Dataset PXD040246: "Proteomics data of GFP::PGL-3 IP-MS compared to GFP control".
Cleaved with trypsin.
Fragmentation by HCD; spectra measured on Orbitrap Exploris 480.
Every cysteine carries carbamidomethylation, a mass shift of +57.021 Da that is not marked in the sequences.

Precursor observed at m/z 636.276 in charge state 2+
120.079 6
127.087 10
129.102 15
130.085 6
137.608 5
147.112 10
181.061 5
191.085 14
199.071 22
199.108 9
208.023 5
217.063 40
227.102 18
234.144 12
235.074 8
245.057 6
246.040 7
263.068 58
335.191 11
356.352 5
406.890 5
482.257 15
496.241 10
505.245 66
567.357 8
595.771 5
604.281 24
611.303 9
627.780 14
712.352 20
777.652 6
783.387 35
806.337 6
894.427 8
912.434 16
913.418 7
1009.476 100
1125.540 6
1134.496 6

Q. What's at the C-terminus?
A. Lysine, written K.

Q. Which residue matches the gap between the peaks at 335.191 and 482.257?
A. Gap of 147.066 observed, consistent with residue mass 147.068 for phenylalanine (F).

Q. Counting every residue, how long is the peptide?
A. Number of residues: 11.

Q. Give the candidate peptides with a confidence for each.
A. M[Oxidation]DPEATEFTSK (confidence 0.99)

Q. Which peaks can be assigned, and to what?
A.
147.112	y1
234.144	y2
335.191	y3
482.257	y4
611.303	y5
712.352	y6
783.387	y7
912.434	y8
1009.476	y9
505.245	y9(2+)
263.068	b2
129.102	y1-H2O
130.085	y1-NH3
894.427	y8-H2O
496.241	y9-H2O(2+)
199.071	b2-CH4SO
245.057	b2-H2O
235.074	a2
199.108	int(PE-CO)
227.102	int(PE)
120.079	imm. F

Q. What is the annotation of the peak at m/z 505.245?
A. m/z 505.245 is assigned as y9(2+), that is, the last 9 residues (PEATEFTSK), charge 2+.

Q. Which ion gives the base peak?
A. It is y9 at m/z 1009.476: the last 9 residues (PEATEFTSK), charge 1+.

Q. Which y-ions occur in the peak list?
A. y1, y2, y3, y4, y5, y6, y7, y8 and y9.